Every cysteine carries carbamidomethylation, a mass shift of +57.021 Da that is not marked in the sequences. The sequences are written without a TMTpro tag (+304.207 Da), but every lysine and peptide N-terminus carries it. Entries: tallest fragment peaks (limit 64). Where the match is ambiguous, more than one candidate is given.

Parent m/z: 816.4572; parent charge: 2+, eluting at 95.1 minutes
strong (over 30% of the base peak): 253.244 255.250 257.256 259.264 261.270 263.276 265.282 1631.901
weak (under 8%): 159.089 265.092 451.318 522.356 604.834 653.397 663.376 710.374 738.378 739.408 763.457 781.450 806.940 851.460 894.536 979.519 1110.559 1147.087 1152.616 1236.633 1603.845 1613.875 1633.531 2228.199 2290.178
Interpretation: SCSVLQMAK
Conf.: strong
Modified residues: only the fixed ones | Chemical formula: C57[13C]14H124N14[15N]4O20S2 | Calculated mass: 1630.9032 Da | Precursor mass error: -2.0 ppm | Intensity explained: 29% | Backbone bonds with an ion: 5 of 8 | Observed mass: 1630.900 Da | Stretches of unproven order: S1-V4
Assignments: y1 (451.318); y2 (522.356); y3 (653.397); b4 (738.378); y4 (781.450); b5 (851.460); y5 (894.536); b6 (979.519); b7 (1110.559); prec (1631.901)

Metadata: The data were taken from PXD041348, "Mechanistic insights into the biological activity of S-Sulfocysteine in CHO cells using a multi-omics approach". Sample species: Cricetulus griseus. Experimental condition: run type: fraction series; strain: CHO-K1 GS; material: cells; extract: tryptic peptides, high pH reversed-phase fraction; fraction: fraction 4. Digest: trypsin. Recorded on timsTOF Pro.